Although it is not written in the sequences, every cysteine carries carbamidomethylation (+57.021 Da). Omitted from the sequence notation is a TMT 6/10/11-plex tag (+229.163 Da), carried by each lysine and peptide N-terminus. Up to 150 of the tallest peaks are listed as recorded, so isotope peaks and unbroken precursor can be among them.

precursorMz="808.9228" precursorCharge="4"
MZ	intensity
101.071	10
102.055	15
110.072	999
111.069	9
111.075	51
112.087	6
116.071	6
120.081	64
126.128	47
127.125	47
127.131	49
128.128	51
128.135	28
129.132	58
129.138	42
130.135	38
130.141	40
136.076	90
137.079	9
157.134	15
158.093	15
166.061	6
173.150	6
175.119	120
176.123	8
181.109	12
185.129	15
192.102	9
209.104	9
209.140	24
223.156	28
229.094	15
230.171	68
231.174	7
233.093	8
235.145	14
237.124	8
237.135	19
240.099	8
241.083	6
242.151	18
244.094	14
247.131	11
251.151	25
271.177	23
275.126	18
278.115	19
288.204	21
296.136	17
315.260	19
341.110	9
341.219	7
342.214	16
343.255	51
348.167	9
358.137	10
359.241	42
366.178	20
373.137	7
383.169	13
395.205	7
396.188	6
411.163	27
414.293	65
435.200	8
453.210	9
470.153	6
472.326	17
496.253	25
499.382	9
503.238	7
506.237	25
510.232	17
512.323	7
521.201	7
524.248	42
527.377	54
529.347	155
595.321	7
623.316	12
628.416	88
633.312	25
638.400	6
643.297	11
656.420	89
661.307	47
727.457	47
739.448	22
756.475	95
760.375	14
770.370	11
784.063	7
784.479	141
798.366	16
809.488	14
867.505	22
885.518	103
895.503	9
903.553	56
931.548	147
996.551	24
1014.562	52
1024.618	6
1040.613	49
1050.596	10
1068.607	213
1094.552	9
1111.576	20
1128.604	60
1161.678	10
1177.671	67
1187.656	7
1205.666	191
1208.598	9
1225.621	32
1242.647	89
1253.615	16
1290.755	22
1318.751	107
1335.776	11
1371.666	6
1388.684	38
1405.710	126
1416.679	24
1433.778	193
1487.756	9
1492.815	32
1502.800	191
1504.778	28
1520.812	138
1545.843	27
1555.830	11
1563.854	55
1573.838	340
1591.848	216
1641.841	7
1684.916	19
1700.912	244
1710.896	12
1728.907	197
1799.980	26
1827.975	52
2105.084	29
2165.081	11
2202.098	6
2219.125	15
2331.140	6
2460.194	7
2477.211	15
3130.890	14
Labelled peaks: 110.072 -> Imm-H | 1573.838 -> b13-18 | 1700.912 -> a14 | 1591.848 -> b13 | 1068.607 -> b8 | 1728.907 -> b14 | 1433.778 -> b11 | 1205.666 -> b9 | 1502.800 -> b12-18 | 529.347 -> y5 | 931.548 -> b7 | 784.479 -> b6 | 1520.812 -> b12 | 1405.710 -> y12 | 175.119 -> y1 | 1318.751 -> b10 | 885.518 -> y8 | 756.475 -> y7 | 136.076 -> Imm-Y | 1242.647 -> y11 | 656.420 -> b4 | 628.416 -> y6 | 230.171 -> intact tag | 1177.671 -> a9 | 414.293 -> b2 | 120.081 -> Imm-F | 1128.604 -> y10 | 129.132 -> reporter | 903.553 -> a7 | 1563.854 -> a13 | 527.377 -> b3 | 1827.975 -> b15 | 1014.562 -> y9 | 128.128 -> reporter | 343.255 -> b1 | 111.075 -> Imm-H isotope | 1040.613 -> a8 | 127.131 -> reporter | 727.457 -> b5 | 127.125 -> reporter | 126.128 -> reporter | 359.241 -> y3 | 129.138 -> reporter | 130.141 -> reporter | 130.135 -> reporter | 1388.684 -> y12-17 | 1225.621 -> y11-17 | 1492.815 -> a12 | 2105.084 -> b17 | 223.156 -> internal-HI-28 | 128.135 -> reporter | 1504.778 -> y13 | 411.163 -> internal-DSAH | 1799.980 -> a15 | 251.151 -> internal-HI | 996.551 -> y9-18 | 209.140 -> internal-HV-28 | 271.177 -> y2-17 | 1290.755 -> a10 | 739.448 -> y7-17 | 867.505 -> y8-18 | 288.204 -> y2 | 366.178 -> internal-HID | 1111.576 -> y10-17 | 278.115 -> internal-YN | 315.260 -> a1 | 237.135 -> internal-HV | 242.151 -> internal-GLA | 275.126 -> internal-HH | 296.136 -> internal-SAH | 472.326 -> y4 | 1253.615 -> y22^2 | 342.214 -> y3-17 | 2219.125 -> b18 | 2477.211 -> b20 | 185.129 -> internal-AI | 157.134 -> internal-AI-28 | 158.093 -> y1-17 | 102.055 -> Imm-E | 229.094 -> internal-NN | 244.094 -> internal-NE | 1710.896 -> b14-18 | 181.109 -> internal-AH-28 | 2165.081 -> y19 | 247.131 -> internal-HH-28 | 1050.596 -> b8-18 | 101.071 -> Imm-Q | 358.137 -> internal-NNE | 137.079 -> Imm-Y isotope | 1487.756 -> y13-17 | 453.210 -> internal-HIDS | 209.104 -> internal-AH | 499.382 -> a3 | 176.123 -> y1 isotope | 373.137 -> internal-NEE | 341.219 -> internal-VGLA | 1187.656 -> b9-18 | 512.323 -> y5-17 | 395.205 -> internal-SAHV | 2460.194 -> b20-17 | 231.174 -> intact tag isotope | 1641.841 -> y14 | 503.238 -> internal-HHID | 521.201 -> internal-YNNE | 2202.098 -> b18-17 | 2331.140 -> b19-17 | 112.087 -> Imm-R-17
Matches:
* LAIEAGFHHIDSAHVYNNEEQVGLAIR (prob. 0.99)
Modifications: only the fixed ones
Precursor mass error: -0.2 ppm
Bonds covered: 26 of 26
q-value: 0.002
Protein's organism: Homo sapiens
Neutral mass: 3231.662 Da

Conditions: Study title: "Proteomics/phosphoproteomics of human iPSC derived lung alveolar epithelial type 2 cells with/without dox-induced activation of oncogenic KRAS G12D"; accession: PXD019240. Organism of origin: Homo sapiens. Experimental condition: strain: iPSC line with NKX2-1 GFP and SFTPC tdTomato reporters; material: iPSC-derived alveolar epithelial type 2 cells; genotype: doxycycline-inducible KRAS G12D in AAVS1; extract: whole proteome; tmt mix: doxycycline vs vehicle. The digest was prepared with trypsin. For these measurements the instrument was Q Exactive HF-X. The peak lists were processed by MaxQuant, which moves fragments of known charge to their 1+ m/z.